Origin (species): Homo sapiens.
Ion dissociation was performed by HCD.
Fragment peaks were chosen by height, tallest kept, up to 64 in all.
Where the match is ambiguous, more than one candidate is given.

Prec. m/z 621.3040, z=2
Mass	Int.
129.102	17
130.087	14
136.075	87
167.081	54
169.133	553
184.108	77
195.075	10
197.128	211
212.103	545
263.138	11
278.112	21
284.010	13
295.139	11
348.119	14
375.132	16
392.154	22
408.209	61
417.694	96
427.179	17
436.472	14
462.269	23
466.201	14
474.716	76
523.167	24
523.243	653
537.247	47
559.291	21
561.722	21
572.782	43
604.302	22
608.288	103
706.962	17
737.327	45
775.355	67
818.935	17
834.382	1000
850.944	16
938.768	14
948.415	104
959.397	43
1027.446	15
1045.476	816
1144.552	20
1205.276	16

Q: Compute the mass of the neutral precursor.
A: Taking the proton mass 1.00728 off the m/z and then multiplying by 2 gives 1240.593 Da.

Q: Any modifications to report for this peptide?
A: Nope.

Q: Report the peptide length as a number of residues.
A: Its length is 12 residues.

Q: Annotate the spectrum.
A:
y4: 408.209
y5: 537.247
y6: 608.288
y7: 737.327
y8: 834.382
y8++: 417.694
y9++: 474.716
y10: 1045.476
y10++: 523.243
y11: 1144.552
y11++: 572.782
b2: 197.128
y1-H2O: 129.102
y1-NH3: 130.087
y9-NH3++: 466.201
a2: 169.133
PN-CO internal: 184.108
PN internal: 212.103
PEAE internal: 427.179

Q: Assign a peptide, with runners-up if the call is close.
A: PVPNPEAESSSK
Reliability: secure

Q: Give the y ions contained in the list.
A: y4, y5, y6, y7, y8, y9, y10 and y11.

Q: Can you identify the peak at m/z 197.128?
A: m/z 197.128 is assigned as b2, that is, the first 2 residues (PV), charge 1+.